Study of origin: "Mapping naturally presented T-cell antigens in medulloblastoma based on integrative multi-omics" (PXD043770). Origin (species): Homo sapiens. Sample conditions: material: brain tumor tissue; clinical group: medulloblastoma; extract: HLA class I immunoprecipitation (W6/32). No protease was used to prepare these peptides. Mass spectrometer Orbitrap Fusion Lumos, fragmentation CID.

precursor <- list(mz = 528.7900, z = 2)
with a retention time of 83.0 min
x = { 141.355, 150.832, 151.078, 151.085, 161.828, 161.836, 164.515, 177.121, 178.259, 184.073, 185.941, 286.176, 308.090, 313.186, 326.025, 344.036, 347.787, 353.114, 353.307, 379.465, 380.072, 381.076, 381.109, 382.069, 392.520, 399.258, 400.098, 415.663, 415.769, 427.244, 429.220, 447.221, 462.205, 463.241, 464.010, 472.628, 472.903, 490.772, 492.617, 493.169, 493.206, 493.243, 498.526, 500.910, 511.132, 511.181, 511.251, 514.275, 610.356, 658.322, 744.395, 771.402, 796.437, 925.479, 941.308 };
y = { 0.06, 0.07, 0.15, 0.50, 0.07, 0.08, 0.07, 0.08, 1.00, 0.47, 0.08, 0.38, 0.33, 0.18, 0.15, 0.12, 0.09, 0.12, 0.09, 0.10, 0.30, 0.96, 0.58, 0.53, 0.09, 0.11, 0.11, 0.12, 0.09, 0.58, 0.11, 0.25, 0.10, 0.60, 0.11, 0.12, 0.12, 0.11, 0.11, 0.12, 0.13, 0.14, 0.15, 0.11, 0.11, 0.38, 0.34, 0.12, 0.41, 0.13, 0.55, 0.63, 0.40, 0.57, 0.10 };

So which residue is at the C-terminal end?
That is leucine or isoleucine (L/I).

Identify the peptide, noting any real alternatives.
IQAPLSWEL
Estimated confidence: high

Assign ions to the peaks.
447.221: y3, 744.395: y6, 313.186: b3, 610.356: b6, 796.437: b7, 925.479: b8

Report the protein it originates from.
Thiol S-methyltransferase TMT1A (TMT1A, Q9H8H3), residues 225 to 233.

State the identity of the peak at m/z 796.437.
The ion at m/z 796.437 is b7, corresponding to the first 7 residues (IQAPLSW), charge 1+.